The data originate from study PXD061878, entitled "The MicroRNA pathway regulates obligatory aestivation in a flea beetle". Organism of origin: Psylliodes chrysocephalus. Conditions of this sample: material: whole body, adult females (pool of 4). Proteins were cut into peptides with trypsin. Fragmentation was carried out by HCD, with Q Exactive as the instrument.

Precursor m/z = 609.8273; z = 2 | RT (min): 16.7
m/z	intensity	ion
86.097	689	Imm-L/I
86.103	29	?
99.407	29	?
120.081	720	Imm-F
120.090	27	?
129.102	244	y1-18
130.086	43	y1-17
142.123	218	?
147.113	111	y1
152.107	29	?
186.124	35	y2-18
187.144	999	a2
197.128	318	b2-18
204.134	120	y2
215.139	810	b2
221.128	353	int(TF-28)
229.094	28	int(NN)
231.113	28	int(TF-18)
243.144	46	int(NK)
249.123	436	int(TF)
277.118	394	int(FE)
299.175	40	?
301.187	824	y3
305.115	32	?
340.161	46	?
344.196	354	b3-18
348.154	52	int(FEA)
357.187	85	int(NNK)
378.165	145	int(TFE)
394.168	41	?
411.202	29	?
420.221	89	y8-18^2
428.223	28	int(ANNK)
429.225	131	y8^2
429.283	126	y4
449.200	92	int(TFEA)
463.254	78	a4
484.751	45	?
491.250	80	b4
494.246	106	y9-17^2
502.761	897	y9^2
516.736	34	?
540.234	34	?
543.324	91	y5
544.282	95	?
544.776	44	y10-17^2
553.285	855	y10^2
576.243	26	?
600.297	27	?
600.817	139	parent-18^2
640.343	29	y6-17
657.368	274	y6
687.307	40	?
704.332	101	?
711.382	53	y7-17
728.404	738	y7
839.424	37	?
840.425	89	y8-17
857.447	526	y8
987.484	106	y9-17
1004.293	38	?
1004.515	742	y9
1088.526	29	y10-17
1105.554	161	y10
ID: ITFEANNKPGK - 99%
Modified residues: none
Precursor mass error: -0.3 ppm
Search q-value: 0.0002
Source protein: Apolipophorin (PSYICH_LOCUS3168, A0A9P0CET2)
Protein positions: 1942-1952